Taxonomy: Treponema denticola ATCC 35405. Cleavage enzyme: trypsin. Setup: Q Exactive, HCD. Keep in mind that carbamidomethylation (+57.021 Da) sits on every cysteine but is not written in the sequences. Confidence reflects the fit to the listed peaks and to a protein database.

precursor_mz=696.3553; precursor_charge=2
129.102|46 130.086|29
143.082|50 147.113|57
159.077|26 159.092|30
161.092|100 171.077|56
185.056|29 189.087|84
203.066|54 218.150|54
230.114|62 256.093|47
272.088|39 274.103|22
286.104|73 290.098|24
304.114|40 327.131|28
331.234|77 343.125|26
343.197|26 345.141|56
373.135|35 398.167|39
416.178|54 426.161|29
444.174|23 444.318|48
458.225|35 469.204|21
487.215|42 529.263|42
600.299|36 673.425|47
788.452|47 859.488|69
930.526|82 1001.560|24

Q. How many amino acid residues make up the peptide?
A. The peptide has 14 residues.

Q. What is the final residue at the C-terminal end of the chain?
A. K, lysine.

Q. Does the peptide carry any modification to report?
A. No reportable modification.

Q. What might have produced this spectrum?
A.
1. TSDSAAADTQILAK [99%]

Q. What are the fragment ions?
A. 161.092 is a2, 189.087 is b2, 930.526 is y9, 331.234 is y3, 286.104 is b3-H2O, 859.488 is y8, 230.114 is TQ internal, 147.113 is y1, 345.141 is DTQ internal, 171.077 is b2-H2O, 416.178 is ADTQ internal, 218.150 is y2, 203.066 is SD internal, 143.082 is AA internal, 444.318 is y4, 673.425 is y6, 256.093 is DSA-H2O internal, 788.452 is y7, 129.102 is y1-H2O, 304.114 is b3, 272.088 is SDS-H2O internal, 373.135 is b4-H2O, 458.225 is DTQI internal, 130.086 is y1-NH3, 185.056 is SD-H2O internal, 327.131 is DTQ-H2O internal, 159.077 is SA internal, 343.197 is TQI internal, 290.098 is SDS internal, 1001.560 is y10, 444.174 is b5-H2O, 274.103 is DSA internal